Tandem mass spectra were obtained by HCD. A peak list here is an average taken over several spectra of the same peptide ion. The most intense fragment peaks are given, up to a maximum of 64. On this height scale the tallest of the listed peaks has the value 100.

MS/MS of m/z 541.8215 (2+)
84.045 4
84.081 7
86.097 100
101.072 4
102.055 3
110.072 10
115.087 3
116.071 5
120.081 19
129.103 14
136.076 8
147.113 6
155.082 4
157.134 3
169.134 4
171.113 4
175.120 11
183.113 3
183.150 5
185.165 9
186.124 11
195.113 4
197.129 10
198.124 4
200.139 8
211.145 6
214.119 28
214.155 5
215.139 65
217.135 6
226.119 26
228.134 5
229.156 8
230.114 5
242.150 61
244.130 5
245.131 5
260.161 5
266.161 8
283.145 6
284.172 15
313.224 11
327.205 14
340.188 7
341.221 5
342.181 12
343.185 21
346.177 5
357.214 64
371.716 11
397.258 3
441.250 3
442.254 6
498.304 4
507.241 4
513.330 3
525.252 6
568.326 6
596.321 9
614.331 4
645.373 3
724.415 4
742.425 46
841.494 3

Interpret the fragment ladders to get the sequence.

The precursor's neutral mass is 1081.628 Da, given m/z 541.8215 and charge 2+.

With water plus a proton (19.018) as the starting point, the y ladder from the C-terminus reads:
y1 147.113: +128.095 = K
y2 284.172: +137.059 = H
y3 397.258: +113.086 = L/I
y4 498.304: +101.046 = T
y5 645.373: +147.069 = F
y6 742.425: +97.052 = P
y7 841.494: +99.069 = V
Subtracting the last y ion from MH+: 241.14 = perhaps L/I + Q (order unknown)

In the b series, reading runs from the N-terminus and begins at a proton (1.007):
b(n) 242.150: +241.143 = perhaps L/I + Q (order unknown)
b(n) 341.221: +99.071 = V

Sequence with mass gaps: <gap 241.143>VPFTLHK. Mass does not tell L from I, so L stands for either.

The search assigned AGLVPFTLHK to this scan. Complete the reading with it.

241.143: AGL, 241.143 by calculation
Its calculated mass is 1081.628 Da, and the precursor gives 1081.628.

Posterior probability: 0.99
Peaks accounted for:
86.097 → imm(L/I)
242.150 → b3
742.425 → y6
120.081 → imm(F)
284.172 → y2
129.103 → y1-H2O
313.224 → a4
371.716 → y6++
110.072 → imm(H)
596.321 → PFTLH internal
266.161 → y2-H2O
84.081 → imm(K-NH3)
147.113 → y1
341.221 → b4
214.155 → a3
346.177 → PFT internal
101.072 → a2
724.415 → y6-H2O
498.304 → y4
397.258 → y3
841.494 → y7
645.373 → y5